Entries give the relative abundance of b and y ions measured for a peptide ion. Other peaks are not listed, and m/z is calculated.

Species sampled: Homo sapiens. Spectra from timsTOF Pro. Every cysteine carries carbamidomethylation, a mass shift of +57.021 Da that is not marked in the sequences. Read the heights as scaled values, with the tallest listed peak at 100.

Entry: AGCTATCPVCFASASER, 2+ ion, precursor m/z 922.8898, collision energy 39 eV
1. m/z: 289.096, rel: 36, assignment: b3
2. m/z: 304.162, rel: 48, assignment: y2
3. m/z: 390.144, rel: 45, assignment: b4
4. m/z: 391.194, rel: 51, assignment: y3
5. m/z: 461.181, rel: 100, assignment: b5
6. m/z: 462.231, rel: 41, assignment: y4
7. m/z: 549.263, rel: 59, assignment: y5
8. m/z: 562.229, rel: 35, assignment: b6
9. m/z: 620.300, rel: 45, assignment: y6
10. m/z: 722.260, rel: 55, assignment: b7
11. m/z: 767.368, rel: 65, assignment: y7
12. m/z: 819.312, rel: 14, assignment: b8
13. m/z: 918.381, rel: 49, assignment: b9
14. m/z: 927.399, rel: 14, assignment: y8
15. m/z: 1026.467, rel: 7, assignment: y9
16. m/z: 1078.411, rel: 41, assignment: b10
17. m/z: 1123.520, rel: 65, assignment: y10
18. m/z: 1225.480, rel: 7, assignment: b11
19. m/z: 1283.551, rel: 28, assignment: y11
20. m/z: 1296.517, rel: 39, assignment: b12
21. m/z: 1384.598, rel: 27, assignment: y12
22. m/z: 1454.586, rel: 28, assignment: b14
23. m/z: 1455.635, rel: 24, assignment: y13

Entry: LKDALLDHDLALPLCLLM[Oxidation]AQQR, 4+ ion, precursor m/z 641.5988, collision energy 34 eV
1. m/z: 303.178, rel: 47, assignment: y2
2. m/z: 431.236, rel: 36, assignment: y3
3. m/z: 502.273, rel: 84, assignment: y4
4. m/z: 511.269, rel: 54, assignment: b9²⁺
5. m/z: 541.334, rel: 27, assignment: b5
6. m/z: 567.811, rel: 52, assignment: b10²⁺
7. m/z: 603.330, rel: 83, assignment: b11²⁺
8. m/z: 649.309, rel: 25, assignment: y5
9. m/z: 659.872, rel: 89, assignment: b12²⁺
10. m/z: 708.398, rel: 100, assignment: b13²⁺
11. m/z: 762.393, rel: 44, assignment: y6
12. m/z: 764.940, rel: 49, assignment: b14²⁺
13. m/z: 844.956, rel: 43, assignment: b15²⁺
14. m/z: 875.477, rel: 48, assignment: y7
15. m/z: 906.504, rel: 22, assignment: b8
16. m/z: 1035.507, rel: 27, assignment: y8
17. m/z: 1205.652, rel: 18, assignment: b11
18. m/z: 1318.737, rel: 9, assignment: b12

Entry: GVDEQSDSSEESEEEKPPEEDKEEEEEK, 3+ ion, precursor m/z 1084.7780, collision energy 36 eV
1. m/z: 529.225, rel: 68, assignment: b5
2. m/z: 616.257, rel: 59, assignment: b6
3. m/z: 731.284, rel: 24, assignment: b7
4. m/z: 744.323, rel: 100, assignment: y12²⁺
5. m/z: 920.421, rel: 28, assignment: y7
6. m/z: 1001.934, rel: 47, assignment: y16²⁺
7. m/z: 1164.490, rel: 11, assignment: y9
8. m/z: 1261.525, rel: 48, assignment: y21²⁺
9. m/z: 1362.554, rel: 62, assignment: y23²⁺
10. m/z: 1489.089, rel: 61, assignment: b26²⁺
11. m/z: 1548.618, rel: 30, assignment: y26²⁺

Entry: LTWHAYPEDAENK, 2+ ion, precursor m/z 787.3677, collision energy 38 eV
1. m/z: 261.156, rel: 48, assignment: y2
2. m/z: 390.198, rel: 16, assignment: y3
3. m/z: 401.218, rel: 30, assignment: b3
4. m/z: 461.235, rel: 40, assignment: y4
5. m/z: 538.277, rel: 77, assignment: b4
6. m/z: 576.262, rel: 60, assignment: y5
7. m/z: 609.314, rel: 52, assignment: b5
8. m/z: 705.305, rel: 19, assignment: y6
9. m/z: 772.378, rel: 76, assignment: b6
10. m/z: 802.358, rel: 100, assignment: y7
11. m/z: 965.421, rel: 75, assignment: y8
12. m/z: 1036.458, rel: 70, assignment: y9
13. m/z: 1113.500, rel: 41, assignment: b9
14. m/z: 1173.517, rel: 35, assignment: y10
15. m/z: 1184.537, rel: 37, assignment: b10
16. m/z: 1313.580, rel: 34, assignment: b11
17. m/z: 1359.596, rel: 6, assignment: y11

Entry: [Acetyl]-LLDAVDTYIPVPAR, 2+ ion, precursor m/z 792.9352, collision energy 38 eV
1. m/z: 269.186, rel: 18, assignment: b2
2. m/z: 343.209, rel: 30, assignment: y3
3. m/z: 384.213, rel: 69, assignment: b3
4. m/z: 455.250, rel: 67, assignment: b4
5. m/z: 539.330, rel: 100, assignment: y5
6. m/z: 554.318, rel: 28, assignment: b5
7. m/z: 652.414, rel: 42, assignment: y6
8. m/z: 669.345, rel: 65, assignment: b6
9. m/z: 770.393, rel: 63, assignment: b7
10. m/z: 815.477, rel: 27, assignment: y7
11. m/z: 916.525, rel: 34, assignment: y8
12. m/z: 933.456, rel: 14, assignment: b8
13. m/z: 1031.552, rel: 50, assignment: y9
14. m/z: 1046.540, rel: 30, assignment: b9
15. m/z: 1130.620, rel: 6, assignment: y10
16. m/z: 1201.658, rel: 6, assignment: y11
17. m/z: 1316.684, rel: 24, assignment: y12

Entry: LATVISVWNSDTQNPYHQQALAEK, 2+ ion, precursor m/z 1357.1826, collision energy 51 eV
1. m/z: 286.176, rel: 100, assignment: b3
2. m/z: 385.245, rel: 44, assignment: b4
3. m/z: 498.329, rel: 19, assignment: b5
4. m/z: 531.314, rel: 58, assignment: y5
5. m/z: 585.361, rel: 11, assignment: b6
6. m/z: 659.372, rel: 23, assignment: y6
7. m/z: 684.429, rel: 50, assignment: b7
8. m/z: 787.431, rel: 44, assignment: y7
9. m/z: 924.490, rel: 25, assignment: y8
10. m/z: 984.551, rel: 37, assignment: b9
11. m/z: 1087.553, rel: 32, assignment: y9
12. m/z: 1184.606, rel: 22, assignment: y10
13. m/z: 1186.610, rel: 61, assignment: b11
14. m/z: 1298.649, rel: 31, assignment: y11
15. m/z: 1415.717, rel: 59, assignment: b13
16. m/z: 1527.755, rel: 19, assignment: y13